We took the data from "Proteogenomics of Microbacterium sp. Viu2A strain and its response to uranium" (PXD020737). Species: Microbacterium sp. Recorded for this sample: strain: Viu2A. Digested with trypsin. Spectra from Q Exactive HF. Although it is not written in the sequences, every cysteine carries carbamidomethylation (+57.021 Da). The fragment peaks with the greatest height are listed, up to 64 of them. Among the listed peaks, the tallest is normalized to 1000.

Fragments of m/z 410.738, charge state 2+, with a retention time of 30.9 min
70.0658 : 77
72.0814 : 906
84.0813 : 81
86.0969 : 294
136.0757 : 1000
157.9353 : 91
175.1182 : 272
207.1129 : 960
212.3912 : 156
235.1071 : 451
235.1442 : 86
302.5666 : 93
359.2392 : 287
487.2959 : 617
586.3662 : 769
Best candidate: AYVQAIR [99%]
Modifications: none; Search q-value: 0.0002; Source protein: Aspartyl/glutamyl-tRNA(Asn/Gln) amidotransferase subunit B (gatB, A0AAJ5VEL0); Measured neutral mass: 819.461 Da; Stretches of unproven order: A1-Y2, A5-I6
Fragment assignments: 136.0757 immonium Y, 207.1129 a2, 72.0814 immonium V, 586.3662 y5, 487.2959 y4, 235.1071 b2, 86.0969 immonium L/I, 359.2392 y3, 175.1182 y1